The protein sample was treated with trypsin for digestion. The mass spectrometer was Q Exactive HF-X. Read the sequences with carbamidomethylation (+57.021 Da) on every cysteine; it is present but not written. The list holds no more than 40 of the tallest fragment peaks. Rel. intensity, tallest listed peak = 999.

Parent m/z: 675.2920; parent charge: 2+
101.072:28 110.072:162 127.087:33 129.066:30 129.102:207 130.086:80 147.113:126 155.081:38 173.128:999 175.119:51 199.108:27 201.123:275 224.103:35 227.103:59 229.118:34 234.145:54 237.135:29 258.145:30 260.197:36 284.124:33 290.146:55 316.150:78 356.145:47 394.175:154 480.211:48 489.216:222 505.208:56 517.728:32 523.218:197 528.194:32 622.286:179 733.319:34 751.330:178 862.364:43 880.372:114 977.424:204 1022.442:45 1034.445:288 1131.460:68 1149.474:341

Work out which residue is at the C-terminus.
Lysine, written K.

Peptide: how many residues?
The peptide has 12 residues.

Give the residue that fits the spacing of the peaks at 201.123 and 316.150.
For a gap of 115.027, the match is aspartate (D), with residue mass 115.027.

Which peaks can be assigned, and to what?
y1 +K = 147.113; y2 +S = 234.145; y3 +C = 394.175; y4 +E = 523.218; y5 +V = 622.286; y6 +E = 751.330; y7 +E = 880.372; y8 +P = 977.424; y8(2+) = 489.216; y9 +G = 1034.445; y9(2+) = 517.728; y10 +D = 1149.474; b2 +SL = 201.123; b3 +D = 316.150; y1-18 = 129.102; y1-17 = 130.086; y4-18 = 505.208; y6-18 = 733.319; y7-18 = 862.364; y8-18(2+) = 480.211; y10-18 = 1131.460; a2 = 173.128; int(GP-28) = 127.087; int(GP) = 155.081; int(PE-28) = 199.108; int(PE) = 227.103; int(LD) = 229.118; int(GPE) = 284.124; int(PEE) = 356.145

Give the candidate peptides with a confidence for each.
SLDGPEEVECSK (prob. 0.90)

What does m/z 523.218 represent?
m/z 523.218 is labelled y4, which refers to the last 4 residues (ECSK), charge 1+.

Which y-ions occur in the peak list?
y1, y2, y3, y4, y5, y6, y7, y8, y9 and y10.